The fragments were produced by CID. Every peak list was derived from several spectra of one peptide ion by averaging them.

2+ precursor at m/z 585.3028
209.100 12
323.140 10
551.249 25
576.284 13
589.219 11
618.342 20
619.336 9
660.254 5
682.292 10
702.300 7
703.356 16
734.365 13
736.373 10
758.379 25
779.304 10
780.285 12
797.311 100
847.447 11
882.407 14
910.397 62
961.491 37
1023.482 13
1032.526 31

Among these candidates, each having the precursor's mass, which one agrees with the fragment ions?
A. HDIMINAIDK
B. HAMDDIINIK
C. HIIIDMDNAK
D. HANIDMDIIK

D fits best.

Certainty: almost certain
Fragment ions: y5 = 619.336, y6 = 734.365, y7 = 847.447, y8 = 961.491, y9 = 1032.526, b2 = 209.100, b3 = 323.140, b5 = 551.249, b6 = 682.292, b7 = 797.311, b8 = 910.397, b9 = 1023.482, b7-H2O = 779.304, b7-NH3 = 780.285, a8 = 882.407, p-H2O++ = 576.284